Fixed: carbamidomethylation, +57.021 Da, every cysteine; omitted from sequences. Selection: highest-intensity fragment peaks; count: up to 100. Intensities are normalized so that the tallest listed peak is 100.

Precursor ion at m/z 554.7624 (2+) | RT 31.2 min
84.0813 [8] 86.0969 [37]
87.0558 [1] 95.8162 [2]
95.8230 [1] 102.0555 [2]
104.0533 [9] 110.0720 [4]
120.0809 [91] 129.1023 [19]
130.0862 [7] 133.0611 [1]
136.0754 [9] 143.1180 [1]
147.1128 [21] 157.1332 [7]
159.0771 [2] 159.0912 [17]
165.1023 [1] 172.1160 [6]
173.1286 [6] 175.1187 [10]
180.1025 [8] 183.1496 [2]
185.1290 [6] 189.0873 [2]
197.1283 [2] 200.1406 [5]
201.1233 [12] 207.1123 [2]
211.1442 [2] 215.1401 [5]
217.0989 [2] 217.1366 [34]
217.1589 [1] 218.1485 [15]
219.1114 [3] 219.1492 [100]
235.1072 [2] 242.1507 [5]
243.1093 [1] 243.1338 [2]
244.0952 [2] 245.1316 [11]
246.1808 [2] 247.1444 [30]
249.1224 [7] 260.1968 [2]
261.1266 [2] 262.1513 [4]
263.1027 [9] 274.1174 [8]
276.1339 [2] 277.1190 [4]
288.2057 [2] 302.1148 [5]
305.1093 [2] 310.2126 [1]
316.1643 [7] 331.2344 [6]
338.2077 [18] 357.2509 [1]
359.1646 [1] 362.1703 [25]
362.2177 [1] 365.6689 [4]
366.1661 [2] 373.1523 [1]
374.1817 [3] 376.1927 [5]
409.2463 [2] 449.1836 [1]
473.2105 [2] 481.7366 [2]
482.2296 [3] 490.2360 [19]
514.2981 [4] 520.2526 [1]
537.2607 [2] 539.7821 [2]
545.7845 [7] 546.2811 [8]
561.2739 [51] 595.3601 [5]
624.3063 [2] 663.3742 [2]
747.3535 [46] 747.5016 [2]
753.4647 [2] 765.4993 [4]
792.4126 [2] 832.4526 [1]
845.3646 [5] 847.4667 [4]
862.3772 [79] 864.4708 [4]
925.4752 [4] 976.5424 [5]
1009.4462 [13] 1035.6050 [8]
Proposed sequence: VFDWANNSR
Estimated confidence: 0.99
Could also be: none in contention
Mods: none
Theoretical neutral mass: 1107.5098 Da
Share of listed intensity explained: 57%
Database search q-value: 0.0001
Species: Psylliodes chrysocephalus
Order not fixed by the main ion series: none
Ions assigned: y1 at 175.12, y2 at 262.15, y3 at 376.19, y4 at 490.24, y5 at 561.27, y6 at 747.35, y6++ at 374.18, y7 at 862.38, y8 at 1009.45, b2 at 247.14, b3 at 362.17, y3-NH3 at 359.16, y4-NH3 at 473.21, y6-NH3++ at 365.67, a2 at 219.15, internal FD-CO at 235.11, internal FD at 263.10, internal DW-CO at 274.12, internal DW at 302.11, internal DWA at 373.15, internal FDW at 449.18, imm(N) at 87.06, imm(F) at 120.08, imm(W) at 159.09

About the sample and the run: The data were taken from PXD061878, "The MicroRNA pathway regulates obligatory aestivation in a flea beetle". The biological source of the sample is Psylliodes chrysocephalus. The sample: material: whole body, adult females (pool of 4). The peptides result from digestion with trypsin. The instrument was Q Exactive, and the fragmentation method was HCD.